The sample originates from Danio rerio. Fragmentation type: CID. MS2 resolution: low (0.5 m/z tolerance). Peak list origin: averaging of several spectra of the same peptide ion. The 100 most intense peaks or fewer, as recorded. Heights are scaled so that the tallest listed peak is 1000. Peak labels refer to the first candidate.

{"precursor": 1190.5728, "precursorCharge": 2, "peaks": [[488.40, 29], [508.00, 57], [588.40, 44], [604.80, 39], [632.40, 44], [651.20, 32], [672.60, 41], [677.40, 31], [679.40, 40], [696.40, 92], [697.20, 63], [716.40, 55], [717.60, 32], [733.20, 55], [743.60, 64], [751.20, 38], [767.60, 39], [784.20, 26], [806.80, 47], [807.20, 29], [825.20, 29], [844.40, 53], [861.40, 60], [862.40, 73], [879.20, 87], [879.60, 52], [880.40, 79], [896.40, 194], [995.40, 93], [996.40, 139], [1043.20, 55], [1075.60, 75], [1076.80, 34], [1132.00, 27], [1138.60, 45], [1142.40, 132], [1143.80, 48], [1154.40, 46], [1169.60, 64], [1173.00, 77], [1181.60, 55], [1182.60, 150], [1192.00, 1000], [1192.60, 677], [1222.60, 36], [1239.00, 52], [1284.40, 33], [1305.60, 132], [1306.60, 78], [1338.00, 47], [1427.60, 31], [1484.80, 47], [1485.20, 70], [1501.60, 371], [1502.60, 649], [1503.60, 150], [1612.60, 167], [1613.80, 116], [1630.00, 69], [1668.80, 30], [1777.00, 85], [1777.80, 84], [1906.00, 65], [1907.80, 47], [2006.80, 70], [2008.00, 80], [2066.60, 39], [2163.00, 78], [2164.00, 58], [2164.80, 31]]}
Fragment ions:
696.40: y6
825.20: y7 +E
896.40: y8 +A
995.40: y9 +V
1142.40: y10 +F
1305.60: y11 +Y
1501.60: y13 +PV
1630.00: y14 +Q
1777.00: y15 +F
1906.00: y16 +E
2006.80: y17 +T
879.60: b7
1075.60: b9 +PV
1484.80: b12 +YFV
2163.00: b18
679.40: y6-NH3
733.20: b6-H2O
861.40: b7-H2O
862.40: b7-NH3
1181.60: prec-H2O++
1306.60: y11 M+1
1777.80: y15 M+1
2008.00: y17 M+1
2164.00: b18 M+1
Candidate sequences:
* YPITEFQPVYFVAESFEDAK	99%
Mods: none
Chemical formula: C114H158N22O34
Theoretical neutral mass: 2379.1311 Da
Bonds covered: 12 of 19
Residues the ladder does not order: Y1-I3, P8-V9, S15-D18, A19-K20